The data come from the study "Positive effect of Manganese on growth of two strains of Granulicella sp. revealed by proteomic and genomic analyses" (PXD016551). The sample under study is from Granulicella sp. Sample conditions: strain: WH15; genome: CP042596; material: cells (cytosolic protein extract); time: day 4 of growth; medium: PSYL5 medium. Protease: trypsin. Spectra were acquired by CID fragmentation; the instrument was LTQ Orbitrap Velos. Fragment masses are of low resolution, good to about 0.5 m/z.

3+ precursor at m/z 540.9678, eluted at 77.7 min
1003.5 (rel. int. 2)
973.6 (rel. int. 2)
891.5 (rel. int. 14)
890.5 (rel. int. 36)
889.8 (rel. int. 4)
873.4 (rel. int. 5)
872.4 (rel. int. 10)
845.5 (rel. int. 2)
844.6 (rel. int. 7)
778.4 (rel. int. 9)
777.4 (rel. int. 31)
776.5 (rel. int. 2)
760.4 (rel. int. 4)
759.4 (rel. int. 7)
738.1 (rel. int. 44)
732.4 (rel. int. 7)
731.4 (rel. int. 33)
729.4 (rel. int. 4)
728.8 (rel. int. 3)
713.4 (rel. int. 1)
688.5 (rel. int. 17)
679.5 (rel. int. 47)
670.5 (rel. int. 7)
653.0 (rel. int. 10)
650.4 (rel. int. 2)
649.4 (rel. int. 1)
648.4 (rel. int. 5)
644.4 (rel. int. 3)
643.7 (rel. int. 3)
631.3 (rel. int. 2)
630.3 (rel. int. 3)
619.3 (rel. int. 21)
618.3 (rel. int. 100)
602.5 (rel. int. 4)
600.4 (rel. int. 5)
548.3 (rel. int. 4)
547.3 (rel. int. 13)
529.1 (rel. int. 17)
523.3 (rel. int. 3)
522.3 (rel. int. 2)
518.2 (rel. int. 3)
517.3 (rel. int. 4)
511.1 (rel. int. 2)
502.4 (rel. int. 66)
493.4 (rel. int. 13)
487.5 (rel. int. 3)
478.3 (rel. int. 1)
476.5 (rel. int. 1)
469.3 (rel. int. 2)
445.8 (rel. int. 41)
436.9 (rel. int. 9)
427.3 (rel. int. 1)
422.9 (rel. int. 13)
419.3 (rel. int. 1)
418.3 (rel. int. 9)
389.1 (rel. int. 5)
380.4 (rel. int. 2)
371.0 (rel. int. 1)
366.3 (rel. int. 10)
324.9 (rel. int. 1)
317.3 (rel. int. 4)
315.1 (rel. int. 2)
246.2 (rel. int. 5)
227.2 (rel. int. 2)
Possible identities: unidentified
Precursor neutral mass: 1619.882 Da